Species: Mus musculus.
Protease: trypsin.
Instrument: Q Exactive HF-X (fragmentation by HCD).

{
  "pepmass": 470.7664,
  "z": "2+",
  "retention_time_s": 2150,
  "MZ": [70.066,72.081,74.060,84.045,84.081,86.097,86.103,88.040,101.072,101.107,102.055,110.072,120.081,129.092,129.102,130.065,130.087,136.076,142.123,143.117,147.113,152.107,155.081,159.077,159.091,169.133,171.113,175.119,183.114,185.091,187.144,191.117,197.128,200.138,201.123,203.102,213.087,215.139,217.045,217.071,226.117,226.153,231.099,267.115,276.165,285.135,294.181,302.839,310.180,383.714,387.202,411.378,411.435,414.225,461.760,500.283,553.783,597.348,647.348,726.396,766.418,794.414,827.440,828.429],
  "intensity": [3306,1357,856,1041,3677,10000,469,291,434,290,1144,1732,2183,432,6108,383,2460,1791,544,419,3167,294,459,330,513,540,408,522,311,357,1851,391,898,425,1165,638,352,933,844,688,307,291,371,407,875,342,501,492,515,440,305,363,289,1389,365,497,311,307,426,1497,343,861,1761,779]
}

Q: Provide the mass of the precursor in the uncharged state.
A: 939.518 Da, calculated as (m/z − 1.00728) × 2.

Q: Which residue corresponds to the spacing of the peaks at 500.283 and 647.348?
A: Spacing 147.065 -> phenylalanine (F), residue mass 147.068.

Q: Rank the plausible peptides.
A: LTERFFK - firm, 99%

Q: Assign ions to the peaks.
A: {"74.060": "immonium T", "84.045": "immonium E-H2O", "84.081": "immonium K-NH3", "86.097": "immonium L/I", "101.107": "immonium K", "102.055": "immonium E", "120.081": "immonium F", "129.102": "y1-H2O", "130.087": "y1-NH3", "147.113": "y1", "187.144": "a2", "197.128": "b2-H2O", "203.102": "TE-CO internal", "213.087": "TE-H2O internal", "215.139": "b2", "231.099": "TE internal", "294.181": "y2", "414.225": "y6++", "461.760": "parent-H2O++", "500.283": "b4", "597.348": "y4", "647.348": "b5", "726.396": "y5", "794.414": "b6", "827.440": "y6"}

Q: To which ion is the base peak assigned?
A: Peak at m/z 86.097, assigned immonium L/I: the immonium ion of leucine or isoleucine.